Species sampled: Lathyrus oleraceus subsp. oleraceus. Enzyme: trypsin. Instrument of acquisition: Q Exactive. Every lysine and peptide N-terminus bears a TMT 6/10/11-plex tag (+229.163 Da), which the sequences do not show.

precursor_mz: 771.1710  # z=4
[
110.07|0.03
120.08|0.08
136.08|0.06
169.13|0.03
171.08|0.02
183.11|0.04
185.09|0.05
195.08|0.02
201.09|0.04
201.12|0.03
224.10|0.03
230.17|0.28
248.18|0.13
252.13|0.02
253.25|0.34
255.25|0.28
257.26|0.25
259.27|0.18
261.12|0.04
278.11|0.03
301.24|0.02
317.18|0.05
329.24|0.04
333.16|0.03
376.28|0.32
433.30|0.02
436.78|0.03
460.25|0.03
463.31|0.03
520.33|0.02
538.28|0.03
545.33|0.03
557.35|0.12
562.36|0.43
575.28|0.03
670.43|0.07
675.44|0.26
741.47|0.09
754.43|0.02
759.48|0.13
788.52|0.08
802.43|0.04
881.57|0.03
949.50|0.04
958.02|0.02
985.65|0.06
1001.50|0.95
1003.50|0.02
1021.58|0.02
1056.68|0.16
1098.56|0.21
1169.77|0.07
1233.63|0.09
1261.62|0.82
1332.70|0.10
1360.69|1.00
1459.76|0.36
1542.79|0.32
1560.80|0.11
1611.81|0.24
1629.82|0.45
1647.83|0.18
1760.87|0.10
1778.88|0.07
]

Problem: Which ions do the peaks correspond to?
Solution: immonium Y 136.08; VT-H2O internal 183.11; AE internal 201.09; VT internal 201.12; tag ion 230.17; PY internal 261.12; y1 376.28; y2-NH3 545.33; y2 562.36; y3 675.44; y4 788.52; b7 1001.50; b8 1098.56; a9 1233.63; b9 1261.62; a10 1332.70; b10 1360.69; b11 1459.76; b12-H2O 1542.79; b12 1560.80; b13-H2O 1629.82; b13 1647.83; b14-H2O 1760.87; b14 1778.88

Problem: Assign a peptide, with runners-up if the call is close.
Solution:
* RPASNMDPYVVTSMIAETTILWK (0.99)